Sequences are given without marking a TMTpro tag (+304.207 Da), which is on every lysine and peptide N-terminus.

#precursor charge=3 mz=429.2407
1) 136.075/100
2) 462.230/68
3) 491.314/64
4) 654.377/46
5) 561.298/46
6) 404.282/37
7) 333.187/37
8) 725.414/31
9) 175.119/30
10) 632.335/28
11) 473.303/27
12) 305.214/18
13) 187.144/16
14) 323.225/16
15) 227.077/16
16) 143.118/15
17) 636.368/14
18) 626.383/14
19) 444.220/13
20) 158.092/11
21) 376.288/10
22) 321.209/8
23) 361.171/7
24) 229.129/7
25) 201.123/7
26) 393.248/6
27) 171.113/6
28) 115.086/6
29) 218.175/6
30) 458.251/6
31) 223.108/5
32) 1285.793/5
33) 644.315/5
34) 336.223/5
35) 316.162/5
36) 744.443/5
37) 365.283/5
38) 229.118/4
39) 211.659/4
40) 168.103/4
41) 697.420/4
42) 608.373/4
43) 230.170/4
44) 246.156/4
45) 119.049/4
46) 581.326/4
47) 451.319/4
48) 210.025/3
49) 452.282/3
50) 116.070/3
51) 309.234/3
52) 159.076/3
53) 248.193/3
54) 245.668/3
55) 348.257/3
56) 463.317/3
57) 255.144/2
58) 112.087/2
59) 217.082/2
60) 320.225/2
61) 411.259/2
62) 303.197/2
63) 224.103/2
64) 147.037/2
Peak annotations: y1 +R = 175.12, y2 +A = 246.16, y3 +S = 333.19, y4 +E = 462.23, y5 +V = 561.30, y6 +A = 632.34, b1 +V = 404.28, b2 +S = 491.31, b3 +Y = 654.38, b4 +A = 725.41, y1-NH3 = 158.09, y2-NH3 = 229.13, y3-NH3 = 316.16, y4-H2O = 444.22, y4-NH3++ = 223.11, b2-H2O = 473.30, b3-H2O = 636.37, a1 = 376.29, a2 = 463.32, a3 = 626.38, a4 = 697.42, internal-AV-CO = 143.12, internal-SA = 159.08, internal-AV = 171.11, internal-VE-CO = 201.12, internal-ES = 217.08, internal-VE = 229.12, imm. R-NH3 = 112.09, imm. Y = 136.08, tag ion = 305.21
Peptide call: VSYAVESAR
Est. probability: 99%
Could also be: nothing close
Mods: only the fixed ones | Monoisotopic mass: 1284.6999 Da | Precursor mass error: +0.3 ppm | Bonds covered: 8 of 8 | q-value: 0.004 | Observed mass: 1284.700 Da

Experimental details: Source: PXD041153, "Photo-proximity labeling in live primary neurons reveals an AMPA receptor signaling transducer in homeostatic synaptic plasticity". Antibody-directed photo-proximity biotinylation in live neurons, streptavidin enrichment, digestion, TMT labelling and fractionation; nanoLC C18 120 min gradient on Orbitrap Exploris 480 with FAIMS (-50/-57/-64 V), positive DDA, HCD. Conditions of this sample: organism: Rattus norvegicus; material: primary neurons. enzyme=trypsin. MS used: Orbitrap Exploris 480. Where isotope peaks gave a fragment's charge, it was converted to its singly charged m/z.